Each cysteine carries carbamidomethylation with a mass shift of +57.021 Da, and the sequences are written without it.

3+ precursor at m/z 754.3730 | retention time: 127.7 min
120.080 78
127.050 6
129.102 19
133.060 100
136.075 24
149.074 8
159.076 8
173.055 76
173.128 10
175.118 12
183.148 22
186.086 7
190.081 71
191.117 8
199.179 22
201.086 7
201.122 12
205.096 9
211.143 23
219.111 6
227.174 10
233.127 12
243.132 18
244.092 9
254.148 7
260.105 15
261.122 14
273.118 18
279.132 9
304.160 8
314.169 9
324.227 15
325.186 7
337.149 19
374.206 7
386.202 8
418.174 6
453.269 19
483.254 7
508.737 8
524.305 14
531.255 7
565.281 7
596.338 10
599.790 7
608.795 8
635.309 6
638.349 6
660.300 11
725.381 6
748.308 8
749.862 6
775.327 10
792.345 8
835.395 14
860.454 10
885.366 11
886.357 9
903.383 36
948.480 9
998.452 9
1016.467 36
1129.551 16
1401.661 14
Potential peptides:
#1 MQGTLEDQIISANPLLEAFGN [near certain, 99%]
Molecular formula: C98H157N25O34S
Monoisotopic mass: 2260.1045 Da
Backbone bonds with an ion: 12 of 20
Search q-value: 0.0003
Observed mass: 2260.097 Da
Termini: one end was not made by the enzyme
Residues the ladder does not order: M1-Q2, G3-T4, S11-N13, P14-A18
Explained peaks:
m/z 133.060: y1
m/z 120.080: F immonium
m/z 173.055: y2-NH3
m/z 190.081: y2
m/z 903.383: b8
m/z 1016.467: b9
m/z 211.143: int(PL)
m/z 199.179: int(II-CO)
m/z 183.148: int(PL-CO)
m/z 337.149: y3
m/z 453.269: int(PLLE)
m/z 273.118: int(SAN)
m/z 243.132: int(LE)
m/z 1129.551: b10
m/z 260.105: b2
m/z 324.227: int(PLL)
m/z 524.305: int(PLLEA)
m/z 1401.661: b13
m/z 201.122: int(IS)
m/z 885.366: b8-H2O
m/z 660.300: b6
m/z 173.128: int(IS-CO)
m/z 775.327: b7
m/z 860.454: y8
m/z 227.174: int(II)
m/z 314.169: int(LEA)
m/z 886.357: b8-NH3
m/z 244.092: int(DQ)
m/z 998.452: b9-H2O
m/z 205.096: int(FG)
m/z 159.076: int(GT)
m/z 191.117: int(AF-CO)
m/z 386.202: int(ISAN)
m/z 325.186: int(NPL)
m/z 186.086: int(QG)
m/z 201.086: int(EA)
m/z 531.255: b5
m/z 219.111: int(AF)
m/z 418.174: b4

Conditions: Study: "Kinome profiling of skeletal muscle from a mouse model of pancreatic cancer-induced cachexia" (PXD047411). The sample derives from Mus musculus. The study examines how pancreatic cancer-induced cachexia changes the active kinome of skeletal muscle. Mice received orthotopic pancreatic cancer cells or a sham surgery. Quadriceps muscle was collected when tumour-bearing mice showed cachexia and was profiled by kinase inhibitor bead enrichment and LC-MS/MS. Sample details: strain: C57BL/6J; material: quadriceps muscle; extract: multiplexed kinase inhibitor bead enrichment. Protease used: trypsin. Instrument: Q Exactive HF, HCD.